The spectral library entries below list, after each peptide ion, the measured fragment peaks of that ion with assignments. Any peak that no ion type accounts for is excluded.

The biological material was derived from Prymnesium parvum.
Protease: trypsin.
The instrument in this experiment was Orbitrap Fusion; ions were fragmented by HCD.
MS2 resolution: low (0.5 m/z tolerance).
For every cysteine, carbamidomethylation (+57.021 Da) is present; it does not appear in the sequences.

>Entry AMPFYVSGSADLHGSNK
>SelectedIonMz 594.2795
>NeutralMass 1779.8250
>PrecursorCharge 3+
mz                 RelativeIntensity  annotation
136.04             0.642              immonium Y
147.11             0.155              y1
175.14             0.918              a2
185.15             0.142              b2-H2O
203.07             0.340              b2
244.16             0.101              y2-NH3
261.21             0.280              y2
271.63             0.161              y5++
283.14             0.279              b3-NH3
328.19             0.201              y6++
330.19             0.075              y3-H2O
348.14             0.065              y3
387.27             0.063              y4-H2O
405.28             0.533              y4
406.23             0.136              y4 isotope
524.24             0.060              y5-H2O
526.91             0.211              y15+++
536.88             0.578              y11++
542.33             0.328              y5
586.35             0.097              y12++
655.36             0.198              y6
667.68             0.151              y13++
770.45             0.186              y7
841.39             0.197              y8
928.44             0.067              y9
985.47             0.188              y10
986.55             0.081              y10 isotope
1072.53            1.000              y11
1073.52            0.327              y11 isotope
1171.61            0.229              y12
1172.67            0.150              y12 isotope
1334.62            0.136              y13
1335.68            0.112              y13 isotope
//
Probability correct: 0.99

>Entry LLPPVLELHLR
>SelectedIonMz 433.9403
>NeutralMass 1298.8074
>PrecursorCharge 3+
mz                 RelativeIntensity  annotation
157.13             0.109              y1-H2O
175.09             0.342              y1
199.18             0.728              a2
213.19             0.161              y3++
227.10             0.186              b2
288.07             0.224              y2 or y7-H2O+++
294.24             0.179              y7+++
407.29             0.054              y3-H2O
425.36             0.189              y3
488.84             0.260              y8++
537.27             0.315              y9++
538.31             0.347              y4
667.40             0.373              y5
780.47             1.000              y6
879.57             0.317              y7
976.59             0.489              y8
//
Probability correct: 0.99